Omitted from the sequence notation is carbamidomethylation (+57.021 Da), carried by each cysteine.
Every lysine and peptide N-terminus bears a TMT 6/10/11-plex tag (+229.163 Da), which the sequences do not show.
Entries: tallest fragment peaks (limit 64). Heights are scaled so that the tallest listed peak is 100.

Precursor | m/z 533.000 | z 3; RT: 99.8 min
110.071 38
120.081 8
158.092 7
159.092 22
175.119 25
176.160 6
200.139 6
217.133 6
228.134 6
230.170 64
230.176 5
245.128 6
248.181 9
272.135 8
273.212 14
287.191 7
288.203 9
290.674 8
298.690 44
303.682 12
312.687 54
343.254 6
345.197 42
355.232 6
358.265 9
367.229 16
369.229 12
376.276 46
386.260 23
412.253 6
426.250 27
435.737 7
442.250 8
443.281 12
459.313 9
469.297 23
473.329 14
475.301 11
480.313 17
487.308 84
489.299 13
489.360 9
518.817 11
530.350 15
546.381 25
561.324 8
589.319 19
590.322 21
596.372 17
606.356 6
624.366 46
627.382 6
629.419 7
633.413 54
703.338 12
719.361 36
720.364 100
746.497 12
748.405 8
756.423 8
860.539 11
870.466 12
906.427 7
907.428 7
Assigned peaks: y(1) (376.276), y(2) (489.360), y(3) (546.381), y(4) (633.413), y(5) (746.497), y(6) (860.539), b(1) (287.191), b(2) (386.260), b(3) (487.308), b(4) (624.366), b(4)++ (312.687), b(5)++ (369.229), b(6)++ (426.250), b(3)-H2O (469.297), b(4)-H2O (606.356), b(4)-H2O++ (303.682), a(2) (358.265), a(3) (459.313), a(4) (596.372), int. LN-CO (200.139), int. LN (228.134), H immonium (110.071), tag ion (230.170)
Putative IDs:
#1 GVTHLNISGLK	high
Elemental formula: C66[13C]8H127N17[15N]2O19
Explained intensity: 50%

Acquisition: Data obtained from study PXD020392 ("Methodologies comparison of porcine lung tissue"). In terms of species, the sample is from Sus scrofa domesticus. The sample: material: lung tissue; tmt mix: control and hydrogen sulfide inhalation lung samples; fraction: fraction 4. The protein sample was treated with trypsin for digestion. Tandem mass spectra were obtained on Orbitrap Fusion Lumos by means of HCD fragmentation.